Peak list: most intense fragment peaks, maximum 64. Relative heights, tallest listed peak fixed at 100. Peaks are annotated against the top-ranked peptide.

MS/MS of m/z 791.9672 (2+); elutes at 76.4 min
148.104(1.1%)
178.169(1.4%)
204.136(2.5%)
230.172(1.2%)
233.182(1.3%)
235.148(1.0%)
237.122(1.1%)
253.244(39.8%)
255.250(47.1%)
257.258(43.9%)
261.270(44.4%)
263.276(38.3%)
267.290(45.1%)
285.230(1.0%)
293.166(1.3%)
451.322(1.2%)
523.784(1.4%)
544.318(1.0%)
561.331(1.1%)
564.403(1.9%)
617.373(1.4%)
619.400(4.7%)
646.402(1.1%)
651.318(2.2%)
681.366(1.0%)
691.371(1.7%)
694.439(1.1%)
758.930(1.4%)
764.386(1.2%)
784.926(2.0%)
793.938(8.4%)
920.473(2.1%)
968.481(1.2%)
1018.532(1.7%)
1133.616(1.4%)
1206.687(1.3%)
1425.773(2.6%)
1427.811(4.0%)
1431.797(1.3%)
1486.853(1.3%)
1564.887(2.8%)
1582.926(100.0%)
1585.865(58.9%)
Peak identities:
- y1, 451.322
- b3, 561.331
- y2, 564.403
- b6, 920.473
- precursor, 1582.926
Assignment: [+304.2071]-AQGETEVLK[+304.2071]
ID confidence: probable
Modifications: a TMTpro tag on the N-terminus and a TMTpro tag on K9
Calculated mass: 1581.9223 Da
Mass error: -1.6 ppm
Bonds covered: 4 of 8
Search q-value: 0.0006
Measured neutral mass: 1581.920 Da
Residues the ladder does not order: A1-G3, E4-E6

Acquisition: Biological source: Cricetulus griseus. Conditions of this sample: run type: fraction series; strain: CHO-K1 GS; material: cells; extract: tryptic peptides, high pH reversed-phase fraction; fraction: fraction 2. The peptides result from digestion with trypsin. Spectra were acquired on timsTOF Pro.